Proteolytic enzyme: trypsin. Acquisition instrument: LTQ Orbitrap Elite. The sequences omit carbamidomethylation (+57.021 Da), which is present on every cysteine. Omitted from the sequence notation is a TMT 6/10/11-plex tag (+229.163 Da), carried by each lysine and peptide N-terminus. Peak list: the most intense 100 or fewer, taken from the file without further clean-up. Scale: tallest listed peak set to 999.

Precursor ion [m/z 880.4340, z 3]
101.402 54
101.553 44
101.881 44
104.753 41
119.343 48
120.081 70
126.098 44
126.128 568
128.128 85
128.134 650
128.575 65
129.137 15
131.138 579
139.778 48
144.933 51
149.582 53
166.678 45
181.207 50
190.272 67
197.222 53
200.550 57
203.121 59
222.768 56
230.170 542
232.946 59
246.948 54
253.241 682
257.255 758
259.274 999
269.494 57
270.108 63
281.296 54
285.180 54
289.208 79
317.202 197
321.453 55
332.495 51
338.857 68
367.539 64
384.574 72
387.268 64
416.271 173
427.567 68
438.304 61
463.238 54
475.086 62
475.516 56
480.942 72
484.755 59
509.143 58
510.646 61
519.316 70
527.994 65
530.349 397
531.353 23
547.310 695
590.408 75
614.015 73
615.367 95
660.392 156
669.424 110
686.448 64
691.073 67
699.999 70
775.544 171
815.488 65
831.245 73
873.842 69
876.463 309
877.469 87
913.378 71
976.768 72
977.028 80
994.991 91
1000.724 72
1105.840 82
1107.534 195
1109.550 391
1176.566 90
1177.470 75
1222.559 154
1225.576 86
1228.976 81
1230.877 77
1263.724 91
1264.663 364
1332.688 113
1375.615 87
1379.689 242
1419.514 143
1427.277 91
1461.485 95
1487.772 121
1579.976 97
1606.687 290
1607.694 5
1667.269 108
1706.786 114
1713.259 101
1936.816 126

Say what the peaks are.
120.081 Imm-F | 126.128 reporter ion | 128.128 reporter ion | 128.134 reporter ion | 129.137 reporter ion | 131.138 reporter ion | 230.170 intact tag | 270.108 internal DGP | 289.208 a1 | 317.202 b1 | 416.271 b2 | 519.316 a3 | 530.349 y3 | 531.353 y3 iso1 | 547.310 b3 | 660.392 b4 | 669.424 y4-17 | 686.448 y4 | 815.488 y5 | 876.463 b6 | 877.469 b6 iso1 | 1264.663 y9 | 1375.615 b11 | 1379.689 y10 | 1706.786 y13 | 1936.816 b16-17

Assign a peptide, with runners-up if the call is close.
SVMITDGPDDN[+0.9840]GNMFERPGK - 0.99

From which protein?
Cytochrome c domain-containing protein (MGAL_10B032377, A0A8B6FTB7), residues 131 to 150.

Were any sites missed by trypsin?
There are none.